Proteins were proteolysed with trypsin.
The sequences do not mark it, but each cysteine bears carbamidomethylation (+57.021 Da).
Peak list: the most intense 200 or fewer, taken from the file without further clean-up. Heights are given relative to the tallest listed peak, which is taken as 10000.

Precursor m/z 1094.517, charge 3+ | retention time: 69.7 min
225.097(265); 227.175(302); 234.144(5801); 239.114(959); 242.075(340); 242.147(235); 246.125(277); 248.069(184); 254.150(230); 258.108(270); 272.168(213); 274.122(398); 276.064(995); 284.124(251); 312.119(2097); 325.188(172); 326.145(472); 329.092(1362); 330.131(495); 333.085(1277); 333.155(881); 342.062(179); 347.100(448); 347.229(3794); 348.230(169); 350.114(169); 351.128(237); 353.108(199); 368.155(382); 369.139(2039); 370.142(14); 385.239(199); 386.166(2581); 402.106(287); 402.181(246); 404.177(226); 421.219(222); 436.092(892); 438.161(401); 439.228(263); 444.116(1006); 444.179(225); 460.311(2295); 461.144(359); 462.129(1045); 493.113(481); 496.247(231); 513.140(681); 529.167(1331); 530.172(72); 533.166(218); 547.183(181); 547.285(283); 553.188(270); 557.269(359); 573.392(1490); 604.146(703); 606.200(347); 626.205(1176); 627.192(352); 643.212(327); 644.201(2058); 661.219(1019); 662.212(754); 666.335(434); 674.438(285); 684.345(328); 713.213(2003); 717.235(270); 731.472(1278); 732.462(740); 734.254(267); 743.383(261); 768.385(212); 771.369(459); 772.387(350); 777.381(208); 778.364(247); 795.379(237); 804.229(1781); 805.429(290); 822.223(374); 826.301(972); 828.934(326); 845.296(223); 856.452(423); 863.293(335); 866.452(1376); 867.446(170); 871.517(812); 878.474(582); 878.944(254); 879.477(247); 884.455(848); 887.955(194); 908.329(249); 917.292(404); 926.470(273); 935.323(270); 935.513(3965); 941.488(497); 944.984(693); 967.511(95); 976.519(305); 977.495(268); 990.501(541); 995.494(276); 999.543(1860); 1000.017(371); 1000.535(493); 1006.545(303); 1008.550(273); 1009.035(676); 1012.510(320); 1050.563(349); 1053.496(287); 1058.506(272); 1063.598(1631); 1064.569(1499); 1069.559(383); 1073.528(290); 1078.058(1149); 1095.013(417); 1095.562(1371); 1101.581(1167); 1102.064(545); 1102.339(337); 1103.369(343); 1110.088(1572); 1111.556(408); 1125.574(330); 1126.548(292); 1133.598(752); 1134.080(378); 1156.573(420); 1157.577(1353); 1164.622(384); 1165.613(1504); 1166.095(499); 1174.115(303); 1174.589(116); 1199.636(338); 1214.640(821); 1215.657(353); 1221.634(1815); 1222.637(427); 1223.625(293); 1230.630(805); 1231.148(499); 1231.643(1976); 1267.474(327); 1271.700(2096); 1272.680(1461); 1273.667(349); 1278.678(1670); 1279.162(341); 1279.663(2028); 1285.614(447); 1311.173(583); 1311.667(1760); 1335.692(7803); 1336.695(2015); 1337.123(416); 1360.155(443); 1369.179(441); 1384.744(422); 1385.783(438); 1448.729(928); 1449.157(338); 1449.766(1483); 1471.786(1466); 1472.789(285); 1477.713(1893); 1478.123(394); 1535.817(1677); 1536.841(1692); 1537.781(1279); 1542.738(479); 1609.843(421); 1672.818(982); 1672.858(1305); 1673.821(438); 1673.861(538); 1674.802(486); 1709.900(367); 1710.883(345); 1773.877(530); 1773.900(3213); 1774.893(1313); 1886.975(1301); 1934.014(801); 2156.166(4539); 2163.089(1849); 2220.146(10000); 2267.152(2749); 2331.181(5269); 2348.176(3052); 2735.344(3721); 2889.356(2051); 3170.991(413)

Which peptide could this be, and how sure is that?
EAEGCDCLQGFQITHSLGGGTGAGM[Oxidation]GTLLISK
Confidence in the match: confident

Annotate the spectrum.
m/z 234.144: y2
m/z 347.229: y3
m/z 460.311: y4
m/z 573.392: y5
m/z 674.438: y6
m/z 731.472: y7
m/z 935.513: y9
m/z 1006.545: y10
m/z 1063.598: y11
m/z 1164.622: y12
m/z 1221.634: y13
m/z 1278.678: y14
m/z 1335.692: y15
m/z 1535.817: y17
m/z 1672.858: y18
m/z 1773.900: y19
m/z 1886.975: y20
m/z 1110.088: y23^2
m/z 1174.115: y24^2
m/z 1230.630: y25^2
m/z 2735.344: y27
m/z 330.131: b3
m/z 547.183: b5
m/z 662.212: b6
m/z 822.223: b7
m/z 935.323: b8
m/z 1267.474: b11
m/z 871.517: y9-CH4SO
m/z 1271.700: y15-CH4SO
m/z 878.474: y19-H2O^2
m/z 878.944: y19-NH3^2
m/z 1101.581: y23-NH3^2
m/z 1165.613: y24-NH3^2
m/z 312.119: b3-H2O
m/z 369.139: b4-H2O
m/z 529.167: b5-H2O
m/z 644.201: b6-H2O
m/z 804.229: b7-H2O
m/z 1103.369: b10-NH3
m/z 258.108: int(AEG)
m/z 326.145: int(THS)
m/z 329.092: int(EGC-H2O)
m/z 333.085: int(GCD)
m/z 333.155: int(QGF)
m/z 347.100: int(EGC)
m/z 402.181: int(CLQ)
m/z 436.092: int(CDC)
m/z 439.228: int(ITHS)
m/z 462.129: int(EGCD)
m/z 493.113: int(GCDC)
m/z 348.230: y3 iso1
m/z 370.142: b4-H2O iso1
m/z 530.172: b5-H2O iso1
m/z 1222.637: y13 iso1
m/z 1336.695: y15 iso1
m/z 1673.861: y18 iso1
m/z 1774.893: y19 iso1